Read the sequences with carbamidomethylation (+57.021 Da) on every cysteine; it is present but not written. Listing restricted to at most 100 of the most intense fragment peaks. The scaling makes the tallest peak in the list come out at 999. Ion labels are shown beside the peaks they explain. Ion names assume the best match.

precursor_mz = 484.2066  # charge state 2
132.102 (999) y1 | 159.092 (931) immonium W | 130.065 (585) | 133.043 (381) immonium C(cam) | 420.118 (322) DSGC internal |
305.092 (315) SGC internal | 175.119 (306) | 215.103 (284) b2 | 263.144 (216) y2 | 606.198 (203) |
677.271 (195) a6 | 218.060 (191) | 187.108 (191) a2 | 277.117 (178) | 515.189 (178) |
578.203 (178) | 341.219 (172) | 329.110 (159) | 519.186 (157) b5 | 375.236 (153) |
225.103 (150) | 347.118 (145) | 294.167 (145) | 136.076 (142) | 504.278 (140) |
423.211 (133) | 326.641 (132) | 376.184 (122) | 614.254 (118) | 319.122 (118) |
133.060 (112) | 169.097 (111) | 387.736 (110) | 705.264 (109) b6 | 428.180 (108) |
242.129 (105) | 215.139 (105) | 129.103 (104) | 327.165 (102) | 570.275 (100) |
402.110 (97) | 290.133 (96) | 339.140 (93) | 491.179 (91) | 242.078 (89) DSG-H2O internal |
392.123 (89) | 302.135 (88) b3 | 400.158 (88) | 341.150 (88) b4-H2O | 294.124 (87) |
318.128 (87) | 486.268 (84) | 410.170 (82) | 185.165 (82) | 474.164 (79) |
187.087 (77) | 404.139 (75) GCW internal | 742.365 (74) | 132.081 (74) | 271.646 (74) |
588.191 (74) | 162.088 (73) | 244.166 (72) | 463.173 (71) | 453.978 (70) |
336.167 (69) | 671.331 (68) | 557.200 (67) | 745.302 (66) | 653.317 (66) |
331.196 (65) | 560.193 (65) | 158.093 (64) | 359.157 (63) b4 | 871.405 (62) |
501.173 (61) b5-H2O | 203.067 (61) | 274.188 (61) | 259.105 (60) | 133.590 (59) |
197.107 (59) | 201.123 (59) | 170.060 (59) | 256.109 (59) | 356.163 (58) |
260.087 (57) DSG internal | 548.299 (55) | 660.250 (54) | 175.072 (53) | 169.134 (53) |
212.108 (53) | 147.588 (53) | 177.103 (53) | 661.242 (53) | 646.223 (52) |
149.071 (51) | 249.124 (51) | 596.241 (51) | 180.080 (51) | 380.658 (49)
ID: VDSGCWML
Confidence in the match: near certain
Competing matches: n/a
Modifications: only the fixed ones; Elemental formula: C41H62N10O13S2; Precursor mass error: +4.9 ppm; Matched intensity: 36%; Bond coverage: 6 of 7; Neutral mass: 966.399 Da; Order taken from the database: V1-D2

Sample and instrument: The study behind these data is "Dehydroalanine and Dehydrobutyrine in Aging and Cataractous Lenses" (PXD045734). Sample source (organism): Homo sapiens. Experimental condition: material: lens fiber cells; extract: urea-insoluble fraction; lens region: inner nucleus. The peptides result from digestion with trypsin. Note that the data were acquired on Q Exactive with HCD fragmentation.